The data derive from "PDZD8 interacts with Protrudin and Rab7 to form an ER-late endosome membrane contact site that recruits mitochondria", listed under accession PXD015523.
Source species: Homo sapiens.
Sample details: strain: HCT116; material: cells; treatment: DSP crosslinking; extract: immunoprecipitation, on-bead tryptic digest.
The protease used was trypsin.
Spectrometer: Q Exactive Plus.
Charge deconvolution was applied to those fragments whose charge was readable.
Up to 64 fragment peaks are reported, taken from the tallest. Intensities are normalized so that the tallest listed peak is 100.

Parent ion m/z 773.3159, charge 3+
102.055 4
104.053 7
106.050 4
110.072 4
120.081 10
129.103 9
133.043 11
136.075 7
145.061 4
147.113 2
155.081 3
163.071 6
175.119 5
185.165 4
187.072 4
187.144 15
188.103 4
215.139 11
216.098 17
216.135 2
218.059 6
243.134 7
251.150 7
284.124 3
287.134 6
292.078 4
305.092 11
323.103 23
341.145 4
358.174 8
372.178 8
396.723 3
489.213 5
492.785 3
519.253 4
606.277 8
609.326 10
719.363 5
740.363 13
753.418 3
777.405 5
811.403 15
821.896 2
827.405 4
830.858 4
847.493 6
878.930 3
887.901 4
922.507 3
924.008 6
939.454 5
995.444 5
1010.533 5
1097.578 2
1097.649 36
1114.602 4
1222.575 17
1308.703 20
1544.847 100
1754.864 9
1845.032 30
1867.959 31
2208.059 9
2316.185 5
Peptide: NTAAMVC[+57.0215]SLENRDEC[+57.0215]LMC[+57.0215]GS (0.90)
Mods: carbamidomethylation on C7, carbamidomethylation on C15 and carbamidomethylation on C18 | Formula: C88H148N28O35S5 | Mass error: -0.3 ppm | Share of listed intensity explained: 19% | Cleavages seen: 7 of 19 | From protein: Ribonucleoside-diphosphate reductase large subunit (RRM1, P23921) | Residues: 773-792 | Taxon: Homo sapiens | Measured neutral mass: 2316.926 Da | Stretches of unproven order: N1-T2, V6-M17
Assignments:
102.06,imm(E)
104.05,imm(M)
106.05,y(1)
133.04,imm(C(cam))
145.06,y(2)-H2O
163.07,y(2)
188.10,a(2)
216.10,b(2)
287.13,b(3)
305.09,y(3)-H2O
323.10,y(3)
341.15,b(4)-NH3
358.17,b(4)
489.21,b(5)